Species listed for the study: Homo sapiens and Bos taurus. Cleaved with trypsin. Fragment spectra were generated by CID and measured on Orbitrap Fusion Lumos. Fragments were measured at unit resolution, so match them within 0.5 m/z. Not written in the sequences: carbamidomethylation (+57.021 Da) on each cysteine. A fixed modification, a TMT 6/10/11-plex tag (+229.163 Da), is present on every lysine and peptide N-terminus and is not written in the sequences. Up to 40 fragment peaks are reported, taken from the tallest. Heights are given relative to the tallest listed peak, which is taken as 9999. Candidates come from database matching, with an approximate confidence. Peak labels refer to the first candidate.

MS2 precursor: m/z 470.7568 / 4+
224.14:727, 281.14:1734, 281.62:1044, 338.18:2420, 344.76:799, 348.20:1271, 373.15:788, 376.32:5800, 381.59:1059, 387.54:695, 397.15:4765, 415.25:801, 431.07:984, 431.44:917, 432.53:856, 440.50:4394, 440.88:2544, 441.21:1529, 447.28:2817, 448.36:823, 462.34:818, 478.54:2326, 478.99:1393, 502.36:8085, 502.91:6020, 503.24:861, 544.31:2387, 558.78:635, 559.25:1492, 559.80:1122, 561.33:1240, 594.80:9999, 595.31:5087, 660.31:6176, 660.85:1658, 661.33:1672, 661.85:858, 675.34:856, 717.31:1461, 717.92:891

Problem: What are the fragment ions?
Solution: y2^2 = 224.14, y3^2 or b3^2 = 281.14, y1 = 376.32, y2 = 447.28, y3 or b3 = 561.33, y9^2 or b9^2 = 660.31, b10^2 or y10^2 = 717.31

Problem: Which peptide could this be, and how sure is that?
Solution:
1) AM[Oxidation]LESEREQNAK | high, 90%

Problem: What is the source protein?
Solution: Transport and Golgi organization protein 1 homolog (MIA3, Q0VC16, Bos taurus), residues 1285 to 1296.

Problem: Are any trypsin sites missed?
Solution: 1 altogether: after R7.

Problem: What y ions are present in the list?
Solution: y1 and y2.